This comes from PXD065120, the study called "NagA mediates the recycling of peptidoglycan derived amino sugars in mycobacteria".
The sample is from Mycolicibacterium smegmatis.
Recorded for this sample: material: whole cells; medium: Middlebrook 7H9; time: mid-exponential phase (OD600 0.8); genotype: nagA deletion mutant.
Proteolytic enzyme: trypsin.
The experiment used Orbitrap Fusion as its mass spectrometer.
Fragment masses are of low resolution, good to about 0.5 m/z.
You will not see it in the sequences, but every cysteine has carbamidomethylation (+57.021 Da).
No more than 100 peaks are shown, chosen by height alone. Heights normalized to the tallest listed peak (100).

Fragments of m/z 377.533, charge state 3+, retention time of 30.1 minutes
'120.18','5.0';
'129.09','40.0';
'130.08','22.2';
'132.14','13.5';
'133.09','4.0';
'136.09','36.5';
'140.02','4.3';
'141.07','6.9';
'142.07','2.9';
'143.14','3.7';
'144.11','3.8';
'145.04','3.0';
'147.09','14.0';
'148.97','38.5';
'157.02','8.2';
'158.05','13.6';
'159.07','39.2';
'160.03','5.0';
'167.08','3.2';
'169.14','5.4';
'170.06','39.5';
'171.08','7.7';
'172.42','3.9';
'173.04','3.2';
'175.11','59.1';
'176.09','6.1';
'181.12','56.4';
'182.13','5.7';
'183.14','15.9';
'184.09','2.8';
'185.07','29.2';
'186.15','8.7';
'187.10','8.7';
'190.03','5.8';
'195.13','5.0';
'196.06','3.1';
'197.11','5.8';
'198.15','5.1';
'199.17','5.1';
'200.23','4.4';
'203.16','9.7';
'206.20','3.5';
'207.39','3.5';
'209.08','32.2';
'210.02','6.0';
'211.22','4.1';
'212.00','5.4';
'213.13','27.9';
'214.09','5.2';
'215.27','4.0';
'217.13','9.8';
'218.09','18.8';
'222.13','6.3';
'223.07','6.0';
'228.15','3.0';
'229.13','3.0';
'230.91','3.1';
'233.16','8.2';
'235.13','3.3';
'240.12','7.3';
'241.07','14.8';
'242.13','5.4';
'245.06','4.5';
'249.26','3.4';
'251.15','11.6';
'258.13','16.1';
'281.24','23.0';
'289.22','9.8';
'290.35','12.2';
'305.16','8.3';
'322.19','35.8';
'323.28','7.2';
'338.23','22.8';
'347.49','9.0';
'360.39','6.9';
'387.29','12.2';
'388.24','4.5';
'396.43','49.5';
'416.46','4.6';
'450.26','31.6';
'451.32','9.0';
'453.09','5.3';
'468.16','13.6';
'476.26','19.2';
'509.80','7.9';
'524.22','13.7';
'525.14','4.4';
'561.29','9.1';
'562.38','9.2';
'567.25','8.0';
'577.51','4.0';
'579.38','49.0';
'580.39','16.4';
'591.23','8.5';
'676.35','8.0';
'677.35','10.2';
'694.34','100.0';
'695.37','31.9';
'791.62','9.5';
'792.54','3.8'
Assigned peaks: 175.11 y1 +R, 322.19 y2 +F, 450.26 y3 +K, 579.38 y4 +E, 290.35 y4^2, 694.34 y5 +D, 396.43 y6^2 +P, 158.05 y1-NH3, 305.16 y2-NH3, 561.29 y4-H2O, 677.35 y5-NH3, 209.08 b2-H2O, 451.32 y3 iso1, 580.39 y4 iso1, 695.37 y5 iso1
Leading candidate: EPIPDEKFR, probability 0.99
Calculated monoisotopic mass: 1129.5768 Da | Bonds covered: 6 of 8 | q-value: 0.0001 | Protein match: Putative Rieske 2Fe-2S iron-sulfur protein MSMEG_6410/MSMEI_6242 (MSMEG_6410, A0R635) | Location: 380-388 | Observed mass: 1129.577 Da